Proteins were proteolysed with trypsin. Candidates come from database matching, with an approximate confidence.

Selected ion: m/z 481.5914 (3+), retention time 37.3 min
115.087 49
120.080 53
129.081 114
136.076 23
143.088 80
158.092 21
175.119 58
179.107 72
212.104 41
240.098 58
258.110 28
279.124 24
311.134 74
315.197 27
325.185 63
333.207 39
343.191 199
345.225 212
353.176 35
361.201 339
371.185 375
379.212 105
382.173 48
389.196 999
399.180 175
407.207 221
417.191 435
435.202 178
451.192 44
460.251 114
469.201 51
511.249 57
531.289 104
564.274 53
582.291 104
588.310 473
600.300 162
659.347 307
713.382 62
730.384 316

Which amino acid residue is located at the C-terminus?
R, that is, arginine.

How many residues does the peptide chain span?
It has 15 residues.

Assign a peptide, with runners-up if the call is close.
1) EQAASLIAAGADGLR, probability 99%

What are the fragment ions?
158.092 → y1-17
175.119 → y1
240.098 → b2-18
258.110 → b2
311.134 → b3-18
345.225 → y3
382.173 → b4-18
460.251 → y4
469.201 → b5-18
531.289 → y5
582.291 → b6-18
588.310 → y6
600.300 → b6
659.347 → y7
713.382 → b7
730.384 → y8

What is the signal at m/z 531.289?
m/z 531.289 is y5: the last 5 residues (ADGLR), charge 1+.

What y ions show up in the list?
y1, y3, y4, y5, y6, y7 and y8.